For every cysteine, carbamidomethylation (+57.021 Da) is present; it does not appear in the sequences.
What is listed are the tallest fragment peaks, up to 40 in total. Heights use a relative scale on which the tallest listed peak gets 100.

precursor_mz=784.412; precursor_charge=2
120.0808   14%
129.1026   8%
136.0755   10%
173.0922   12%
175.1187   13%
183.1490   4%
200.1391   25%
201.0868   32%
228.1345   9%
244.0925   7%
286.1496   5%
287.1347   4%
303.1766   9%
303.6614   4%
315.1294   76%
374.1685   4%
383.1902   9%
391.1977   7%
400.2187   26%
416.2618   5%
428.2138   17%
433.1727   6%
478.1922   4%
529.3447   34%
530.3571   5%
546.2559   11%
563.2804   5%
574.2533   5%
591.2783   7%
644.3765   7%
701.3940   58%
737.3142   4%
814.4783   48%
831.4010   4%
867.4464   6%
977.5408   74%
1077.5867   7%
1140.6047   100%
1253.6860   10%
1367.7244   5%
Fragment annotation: 175.1187 = y1 | 303.1766 = y2 | 416.2618 = y3 | 529.3447 = y4 | 644.3765 = y5 | 701.3940 = y6 | 814.4783 = y7 | 977.5408 = y8 | 1140.6047 = y9 | 1253.6860 = y10 | 1367.7244 = y11 | 201.0868 = b2 | 315.1294 = b3 | 428.2138 = b4 | 591.2783 = b5 | 286.1496 = y2-NH3 | 574.2533 = b5-NH3 | 737.3142 = b6-NH3 | 173.0922 = a2 | 287.1347 = a3 | 400.2187 = a4 | 563.2804 = a5 | 200.1391 = internal-NI-CO | 228.1345 = internal-NI | 244.0925 = internal-EN | 391.1977 = internal-NIY | 136.0755 = imm. Y
Matches:
  AENIYYIGDLIQR, 99%
Formula: C71H110N18O22; Theoretical neutral mass: 1566.8042 Da; Explained intensity: 88%; Cleavages seen: 11 of 12; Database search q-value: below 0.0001; Residues the ladder does not order: A1-E2

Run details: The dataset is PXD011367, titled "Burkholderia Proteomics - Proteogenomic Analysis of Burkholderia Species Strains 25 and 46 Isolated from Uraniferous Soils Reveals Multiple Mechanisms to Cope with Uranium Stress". In terms of species, the sample is from Burkholderia sp. H5.7(2011). Sample conditions: strain: SRS-46; genome: SAMN08567954; material: cells; treatment: uranyl nitrate; dose: 1000 µM uranium; time: 1 day; medium: 4 M medium with 0.04% yeast extract. Peptides were generated by digestion with trypsin. The mass spectrometer was Q Exactive.